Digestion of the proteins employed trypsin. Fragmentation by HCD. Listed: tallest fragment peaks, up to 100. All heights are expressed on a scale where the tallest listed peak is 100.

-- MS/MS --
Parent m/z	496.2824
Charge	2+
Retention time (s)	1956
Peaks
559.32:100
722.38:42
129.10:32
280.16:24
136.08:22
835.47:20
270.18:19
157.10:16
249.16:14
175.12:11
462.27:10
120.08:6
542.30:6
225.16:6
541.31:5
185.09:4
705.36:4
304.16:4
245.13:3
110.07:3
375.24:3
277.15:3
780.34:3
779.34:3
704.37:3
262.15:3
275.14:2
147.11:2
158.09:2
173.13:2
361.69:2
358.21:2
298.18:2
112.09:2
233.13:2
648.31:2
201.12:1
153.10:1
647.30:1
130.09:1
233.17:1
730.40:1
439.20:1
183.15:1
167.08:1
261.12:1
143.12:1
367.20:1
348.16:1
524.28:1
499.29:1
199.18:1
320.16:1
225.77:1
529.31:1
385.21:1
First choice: GVIYPSISR
How sure: almost certain
Other contenders: none close
Modifications: none
Calculated mass: 990.5498 Da
Precursor error: +0.4 ppm
Matched intensity: 88%
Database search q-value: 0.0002
Measured neutral mass: 990.550 Da
Order not shown by the fragments: G1-V2
Explained peaks: [(112.09, "immonium R-NH3"), (129.10, "a2"), (136.08, "immonium Y"), (157.10, "b2"), (158.09, "y1-NH3"), (167.08, "internal PS-H2O"), (173.13, "internal SI-CO"), (175.12, "y1"), (185.09, "internal PS"), (201.12, "internal SI"), (233.13, "internal YP-CO"), (245.13, "y2-NH3"), (249.16, "internal IY-CO"), (261.12, "internal YP"), (262.15, "y2"), (270.18, "b3"), (277.15, "internal IY"), (280.16, "y5 2+"), (298.18, "internal PSI"), (348.16, "internal YPS"), (358.21, "y3-NH3"), (361.69, "y6 2+"), (375.24, "y3"), (385.21, "internal PSIS"), (462.27, "y4"), (541.31, "y5-H2O"), (542.30, "y5-NH3"), (559.32, "y5"), (704.37, "y6-H2O"), (705.36, "y6-NH3"), (722.38, "y6"), (835.47, "y7")]